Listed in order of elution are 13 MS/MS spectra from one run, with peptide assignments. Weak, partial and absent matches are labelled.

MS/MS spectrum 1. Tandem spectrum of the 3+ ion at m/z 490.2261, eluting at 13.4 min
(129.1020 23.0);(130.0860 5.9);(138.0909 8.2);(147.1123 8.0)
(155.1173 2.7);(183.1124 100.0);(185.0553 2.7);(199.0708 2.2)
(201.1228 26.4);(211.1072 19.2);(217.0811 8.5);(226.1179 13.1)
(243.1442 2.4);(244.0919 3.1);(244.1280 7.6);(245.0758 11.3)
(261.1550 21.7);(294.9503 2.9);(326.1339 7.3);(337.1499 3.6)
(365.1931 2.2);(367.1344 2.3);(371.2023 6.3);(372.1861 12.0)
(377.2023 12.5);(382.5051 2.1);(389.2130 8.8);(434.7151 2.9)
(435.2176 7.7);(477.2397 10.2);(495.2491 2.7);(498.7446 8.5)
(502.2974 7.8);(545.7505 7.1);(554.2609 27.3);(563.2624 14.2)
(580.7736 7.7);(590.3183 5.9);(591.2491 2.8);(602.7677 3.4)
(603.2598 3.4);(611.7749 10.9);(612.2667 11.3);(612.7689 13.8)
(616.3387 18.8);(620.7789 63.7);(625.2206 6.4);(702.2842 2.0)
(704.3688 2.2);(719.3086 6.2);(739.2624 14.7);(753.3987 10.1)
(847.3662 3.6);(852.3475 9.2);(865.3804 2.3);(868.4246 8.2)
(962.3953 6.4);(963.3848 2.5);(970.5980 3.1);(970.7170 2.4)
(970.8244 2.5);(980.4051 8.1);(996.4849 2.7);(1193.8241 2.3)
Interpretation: EVDEQDHNIQNK [99%]
Modified residues: none
Elemental formula: C59H93N19O25
Calculated monoisotopic mass: 1467.6590 Da
Mass error: -1.7 ppm
Peak identities: 129.1020 y1-H2O | 130.0860 y1-NH3 | 147.1123 y1 | 201.1228 a2 | 211.1072 b2-H2O | 217.0811 int. DE-CO | 243.1442 y2-H2O | 244.0919 int. QD | 244.1280 y2-NH3 | 245.0758 int. DE | 261.1550 y2 | 326.1339 b3-H2O | 365.1931 int. HNI | 367.1344 int. DHN | 371.2023 y3-H2O | 372.1861 y3-NH3 | 377.2023 y6²⁺ | 389.2130 y3 | 434.7151 y7²⁺ | 498.7446 y8²⁺ | 502.2974 y4 | 554.2609 y9-H2O²⁺ | 563.2624 y9²⁺ | 611.7749 y10-H2O²⁺ | 612.2667 y10-NH3²⁺ | 612.7689 y10-NH3²⁺ isotope | 616.3387 y5 | 620.7789 y10²⁺ | 753.3987 y6 | 868.4246 y7 | 996.4849 y8

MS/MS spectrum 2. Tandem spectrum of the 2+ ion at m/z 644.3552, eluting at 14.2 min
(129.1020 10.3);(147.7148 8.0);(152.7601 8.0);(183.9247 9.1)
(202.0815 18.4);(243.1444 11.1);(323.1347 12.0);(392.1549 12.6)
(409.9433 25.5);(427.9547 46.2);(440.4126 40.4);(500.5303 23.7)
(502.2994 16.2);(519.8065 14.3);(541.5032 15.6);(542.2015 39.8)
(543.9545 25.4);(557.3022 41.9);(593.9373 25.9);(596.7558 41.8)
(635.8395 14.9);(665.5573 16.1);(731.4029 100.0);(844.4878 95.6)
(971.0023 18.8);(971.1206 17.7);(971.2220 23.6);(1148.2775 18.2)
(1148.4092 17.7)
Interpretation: SNNKITQNQIK [85%]
Modified residues: none
Elemental formula: C53H94N18O19
Calculated monoisotopic mass: 1286.6943 Da
Mass error: +1.2 ppm
Source protein: Ankyrin repeat-containing protein (SS50377_17810, V6LP50)
Peak identities: 129.1020 y1-H2O | 202.0815 b2 | 502.2994 y4 | 557.3022 b5 | 635.8395 precursor-NH3²⁺ | 731.4029 y6 | 844.4878 y7

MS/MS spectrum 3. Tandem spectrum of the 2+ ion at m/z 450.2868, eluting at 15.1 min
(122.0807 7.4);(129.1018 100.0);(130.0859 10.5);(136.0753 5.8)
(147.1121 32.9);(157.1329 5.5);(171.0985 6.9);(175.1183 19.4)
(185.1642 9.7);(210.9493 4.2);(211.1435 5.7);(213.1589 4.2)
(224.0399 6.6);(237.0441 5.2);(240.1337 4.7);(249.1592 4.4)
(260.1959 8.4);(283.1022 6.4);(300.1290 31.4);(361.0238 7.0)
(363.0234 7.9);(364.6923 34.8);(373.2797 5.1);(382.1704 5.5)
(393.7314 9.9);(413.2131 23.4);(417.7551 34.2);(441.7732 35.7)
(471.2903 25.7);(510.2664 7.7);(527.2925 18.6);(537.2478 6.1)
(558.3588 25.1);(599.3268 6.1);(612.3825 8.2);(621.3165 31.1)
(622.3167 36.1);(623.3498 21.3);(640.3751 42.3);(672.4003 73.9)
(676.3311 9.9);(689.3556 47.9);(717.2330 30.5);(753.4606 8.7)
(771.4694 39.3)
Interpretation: KVNGQIIK [95%]
Modified residues: none
Elemental formula: C40H74N12O11
Calculated monoisotopic mass: 898.5600 Da
Mass error: -1.1 ppm
Source protein: Coatomer beta subunit (SS50377_13149, V6M0Y7)
Peak identities: 129.1018 y1-H2O | 130.0859 y1-NH3 | 147.1121 y1 | 211.1435 b2-NH3 | 260.1959 y2 | 300.1290 int. NGQ | 373.2797 y3 | 413.2131 int. NGQI | 441.7732 precursor-NH3²⁺ | 510.2664 b5-NH3 | 527.2925 b5 | 558.3588 y5 | 612.3825 a6 | 623.3498 b6-NH3 | 640.3751 b6 | 672.4003 y6 | 753.4606 b7 | 771.4694 y7

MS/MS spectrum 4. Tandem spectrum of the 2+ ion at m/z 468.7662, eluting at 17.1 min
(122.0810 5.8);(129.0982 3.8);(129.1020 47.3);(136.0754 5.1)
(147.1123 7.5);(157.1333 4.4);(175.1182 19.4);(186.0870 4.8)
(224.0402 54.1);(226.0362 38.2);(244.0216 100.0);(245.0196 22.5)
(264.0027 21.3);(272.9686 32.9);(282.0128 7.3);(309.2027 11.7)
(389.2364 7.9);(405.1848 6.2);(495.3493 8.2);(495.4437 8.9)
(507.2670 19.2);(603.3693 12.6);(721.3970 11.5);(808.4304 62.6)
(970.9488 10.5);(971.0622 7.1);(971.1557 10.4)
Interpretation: KSTINAFR [95%]
Modified residues: none
Elemental formula: C41H69N13O12
Calculated monoisotopic mass: 935.5189 Da
Mass error: -1.1 ppm
Peak identities: 175.1182 y1 | 507.2670 y4 | 721.3970 y6 | 808.4304 y7

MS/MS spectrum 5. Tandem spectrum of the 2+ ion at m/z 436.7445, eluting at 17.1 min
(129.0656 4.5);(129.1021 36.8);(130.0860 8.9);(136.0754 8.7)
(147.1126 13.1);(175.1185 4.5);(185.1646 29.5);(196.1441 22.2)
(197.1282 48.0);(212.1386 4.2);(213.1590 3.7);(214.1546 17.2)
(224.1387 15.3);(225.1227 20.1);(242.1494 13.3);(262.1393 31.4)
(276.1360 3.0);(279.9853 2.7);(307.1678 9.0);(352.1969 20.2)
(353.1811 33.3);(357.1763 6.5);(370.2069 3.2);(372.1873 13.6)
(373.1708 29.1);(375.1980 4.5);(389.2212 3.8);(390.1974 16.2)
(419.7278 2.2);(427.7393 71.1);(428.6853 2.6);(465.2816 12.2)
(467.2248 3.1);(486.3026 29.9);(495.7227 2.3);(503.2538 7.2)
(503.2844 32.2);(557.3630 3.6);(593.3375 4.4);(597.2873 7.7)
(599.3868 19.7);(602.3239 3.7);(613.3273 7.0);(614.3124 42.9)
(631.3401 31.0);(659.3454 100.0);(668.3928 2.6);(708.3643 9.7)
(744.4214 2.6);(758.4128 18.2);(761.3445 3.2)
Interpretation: QLQLQDK [98%]
Modified residues: none
Elemental formula: C37H65N11O13
Calculated monoisotopic mass: 871.4763 Da
Mass error: -2.2 ppm
Source protein: Ankyrin repeat-containing protein (SS50377_10401, V6LZM0)
Peak identities: 129.1021 y1-H2O | 130.0860 y1-NH3 | 147.1126 y1 | 214.1546 a2 | 224.1387 b2-H2O | 225.1227 b2-NH3 | 242.1494 b2 | 262.1393 y2 | 307.1678 y5-H2O²⁺ | 352.1969 b3-H2O | 353.1811 b3-NH3 | 357.1763 int. LQD | 370.2069 b3 | 372.1873 y3-H2O | 373.1708 y3-NH3 | 390.1974 y3 | 427.7393 precursor-H2O²⁺ | 465.2816 b4-H2O | 503.2844 y4 | 593.3375 b5-H2O | 613.3273 y5-H2O | 614.3124 y5-NH3 | 631.3401 y5 | 708.3643 b6-H2O | 744.4214 y6
Probably co-isolated: IVGVQAER, 2+, precursor 436.25. Ions: 175.1185 y1 | 213.1590 b2 | 375.1980 y3 | 503.2538 y4 | 602.3239 y5 | 659.3454 y6 | 758.4128 y7

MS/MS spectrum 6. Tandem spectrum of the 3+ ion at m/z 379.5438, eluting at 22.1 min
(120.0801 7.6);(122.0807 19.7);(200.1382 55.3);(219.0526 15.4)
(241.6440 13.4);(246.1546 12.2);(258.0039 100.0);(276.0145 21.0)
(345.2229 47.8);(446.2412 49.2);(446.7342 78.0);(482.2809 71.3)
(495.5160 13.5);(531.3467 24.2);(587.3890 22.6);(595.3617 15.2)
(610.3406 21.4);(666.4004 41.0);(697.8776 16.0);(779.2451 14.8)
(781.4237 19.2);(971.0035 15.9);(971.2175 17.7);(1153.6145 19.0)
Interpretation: NLQDALHVAR [99%]
Modified residues: none
Elemental formula: C48H81N17O15
Calculated monoisotopic mass: 1135.6098 Da
Mass error: -0.2 ppm
Source protein: T-complex protein 1 subunit gamma (SS50377_18870, V6LBA5)
Peak identities: 200.1382 a2 | 241.6440 y4²⁺ | 246.1546 y2 | 345.2229 y3 | 446.7342 y8-NH3²⁺ | 482.2809 y4 | 595.3617 y5 | 666.4004 y6 | 781.4237 y7

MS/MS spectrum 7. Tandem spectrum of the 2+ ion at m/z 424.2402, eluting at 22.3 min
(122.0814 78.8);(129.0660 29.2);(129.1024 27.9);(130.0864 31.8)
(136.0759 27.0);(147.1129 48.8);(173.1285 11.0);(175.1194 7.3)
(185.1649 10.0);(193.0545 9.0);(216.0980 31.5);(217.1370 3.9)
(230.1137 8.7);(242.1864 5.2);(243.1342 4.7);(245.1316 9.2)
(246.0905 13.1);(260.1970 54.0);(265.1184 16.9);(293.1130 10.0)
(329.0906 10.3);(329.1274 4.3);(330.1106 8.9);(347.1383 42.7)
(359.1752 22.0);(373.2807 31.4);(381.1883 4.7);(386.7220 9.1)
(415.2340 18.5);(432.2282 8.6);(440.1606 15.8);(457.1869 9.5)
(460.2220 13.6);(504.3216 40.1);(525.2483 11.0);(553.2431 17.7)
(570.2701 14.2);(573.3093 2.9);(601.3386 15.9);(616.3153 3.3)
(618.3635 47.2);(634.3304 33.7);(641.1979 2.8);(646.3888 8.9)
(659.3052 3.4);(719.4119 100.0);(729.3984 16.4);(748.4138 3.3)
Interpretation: GATNMLLK [95%]
Modified residues: none
Elemental formula: C36H66N10O11S
Calculated monoisotopic mass: 846.4633 Da
Mass error: +3.0 ppm
Peak identities: 129.0660 b2 | 129.1024 y1-H2O | 130.0864 y1-NH3 | 147.1129 y1 | 216.0980 int. TN | 217.1370 int. ML-CO | 230.1137 b3 | 242.1864 y2-H2O | 245.1316 int. ML | 246.0905 int. NM | 260.1970 y2 | 329.1274 int. TNM-H2O | 347.1383 int. TNM | 359.1752 int. NML | 373.2807 y3 | 386.7220 y7-H2O²⁺ | 415.2340 precursor-H2O²⁺ | 457.1869 b5-H2O | 460.2220 int. TNML | 504.3216 y4 | 570.2701 b6-H2O | 601.3386 y5-NH3 | 618.3635 y5 | 719.4119 y6

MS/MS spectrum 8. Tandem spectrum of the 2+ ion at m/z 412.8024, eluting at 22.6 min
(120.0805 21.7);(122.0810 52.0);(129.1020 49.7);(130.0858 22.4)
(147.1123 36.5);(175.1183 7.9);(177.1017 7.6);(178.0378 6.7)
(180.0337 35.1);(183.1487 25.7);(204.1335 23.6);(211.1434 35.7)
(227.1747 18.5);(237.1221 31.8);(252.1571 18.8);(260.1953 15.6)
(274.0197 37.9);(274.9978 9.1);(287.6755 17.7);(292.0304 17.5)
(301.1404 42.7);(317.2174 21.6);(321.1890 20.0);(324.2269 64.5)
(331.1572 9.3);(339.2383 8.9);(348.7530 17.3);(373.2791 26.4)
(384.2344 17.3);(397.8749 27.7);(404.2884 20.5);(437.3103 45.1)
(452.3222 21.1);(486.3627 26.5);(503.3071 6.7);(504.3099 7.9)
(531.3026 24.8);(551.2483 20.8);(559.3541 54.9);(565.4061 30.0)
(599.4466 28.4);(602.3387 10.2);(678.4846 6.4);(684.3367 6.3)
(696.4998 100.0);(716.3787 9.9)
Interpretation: KPIIILK [95%]
Modified residues: none
Elemental formula: C41H77N9O8
Calculated monoisotopic mass: 823.5895 Da
Mass error: +0.9 ppm
Peak identities: 129.1020 y1-H2O | 130.0858 y1-NH3 | 147.1123 y1 | 260.1953 y2 | 324.2269 int. PII | 339.2383 b3 | 348.7530 y6²⁺ | 373.2791 y3 | 404.2884 precursor-NH3²⁺ | 437.3103 int. PIII | 452.3222 b4 | 486.3627 y4 | 565.4061 b5 | 599.4466 y5 | 678.4846 b6 | 696.4998 y6

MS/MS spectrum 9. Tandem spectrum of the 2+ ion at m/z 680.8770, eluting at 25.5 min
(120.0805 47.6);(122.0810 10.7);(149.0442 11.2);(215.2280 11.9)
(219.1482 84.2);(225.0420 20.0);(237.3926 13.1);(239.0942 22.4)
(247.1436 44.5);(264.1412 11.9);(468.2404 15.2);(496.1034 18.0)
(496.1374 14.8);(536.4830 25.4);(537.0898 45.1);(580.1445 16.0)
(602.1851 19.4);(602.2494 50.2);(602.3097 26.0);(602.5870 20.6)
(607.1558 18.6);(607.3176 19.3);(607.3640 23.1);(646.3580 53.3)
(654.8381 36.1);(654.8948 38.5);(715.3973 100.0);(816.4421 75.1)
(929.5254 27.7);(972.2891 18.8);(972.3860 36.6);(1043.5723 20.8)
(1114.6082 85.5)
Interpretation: FVANLTPTEQLK [90%]
Modified residues: none
Elemental formula: C62H101N15O19
Calculated monoisotopic mass: 1359.7398 Da
Mass error: -0.3 ppm
Source protein: Uncharacterized protein (SS50377_11109, V6M5T4)
Peak identities: 120.0805 F immonium | 219.1482 a2 | 247.1436 b2 | 646.3580 b6 | 715.3973 y6 | 816.4421 y7 | 929.5254 y8 | 1043.5723 y9 | 1114.6082 y10

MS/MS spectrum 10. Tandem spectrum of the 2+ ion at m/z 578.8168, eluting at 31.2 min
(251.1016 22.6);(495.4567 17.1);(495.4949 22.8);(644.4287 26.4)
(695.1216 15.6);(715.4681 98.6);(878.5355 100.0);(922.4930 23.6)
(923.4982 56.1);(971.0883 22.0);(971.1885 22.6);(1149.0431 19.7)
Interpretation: DYYALLGITK [90%]
Modified residues: none
Elemental formula: C55H85N11O16
Calculated monoisotopic mass: 1155.6176 Da
Mass error: +1.3 ppm
Source protein: Chaperone protein DnaJ (SS50377_16409, V6LGZ6)
Peak identities: 251.1016 a2 | 644.4287 y6 | 715.4681 y7 | 878.5355 y8

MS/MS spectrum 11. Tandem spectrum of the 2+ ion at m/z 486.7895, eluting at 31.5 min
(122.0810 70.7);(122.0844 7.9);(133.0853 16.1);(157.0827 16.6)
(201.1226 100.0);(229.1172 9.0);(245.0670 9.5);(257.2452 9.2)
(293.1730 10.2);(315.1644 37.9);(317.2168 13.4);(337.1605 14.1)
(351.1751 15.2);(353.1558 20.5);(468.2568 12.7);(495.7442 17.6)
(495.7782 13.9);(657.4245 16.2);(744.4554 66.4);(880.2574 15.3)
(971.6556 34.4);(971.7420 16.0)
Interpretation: DLSNLLLGK [65%]
Peak identities: 201.1226 a2 | 229.1172 b2 | 315.1644 int. LSN | 317.2168 y3 | 657.4245 y6 | 744.4554 y7

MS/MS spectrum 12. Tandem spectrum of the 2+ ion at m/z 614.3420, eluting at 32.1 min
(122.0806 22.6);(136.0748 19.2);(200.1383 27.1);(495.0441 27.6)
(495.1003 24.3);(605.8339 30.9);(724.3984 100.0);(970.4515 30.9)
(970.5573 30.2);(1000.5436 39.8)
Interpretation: QVYLPGFYIK [60%]
Peak identities: 136.0748 Y immonium | 200.1383 a2 | 605.8339 precursor-NH3²⁺ | 724.3984 y6 | 1000.5436 y8

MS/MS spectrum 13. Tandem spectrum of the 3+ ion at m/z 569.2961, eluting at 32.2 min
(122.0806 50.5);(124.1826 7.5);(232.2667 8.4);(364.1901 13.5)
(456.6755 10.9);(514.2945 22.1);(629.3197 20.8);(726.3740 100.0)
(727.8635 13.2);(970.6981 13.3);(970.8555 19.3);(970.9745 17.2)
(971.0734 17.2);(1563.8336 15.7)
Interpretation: TAGM(+15.99)YLITIPDELPR [60%]
Peak identities: 514.2945 y4 | 629.3197 y5 | 726.3740 y6

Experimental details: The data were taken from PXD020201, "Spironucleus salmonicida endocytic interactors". The sample comes from Spironucleus salmonicida. Native anti-HA co-immunoprecipitation from wild-type and HA-CHC transgenic S. salmonicida trophozoites without cross-linking; SDS-PAGE, Instant blue staining, in-gel trypsin digestion; label-free LC-MS/MS on Orbitrap Fusion Lumos; Scaffold spectral-count filtering. The sample: extract: native anti-HA co-immunoprecipitation eluate. Protein digestion was performed with trypsin. The experiment used Orbitrap Fusion Lumos as its mass spectrometer.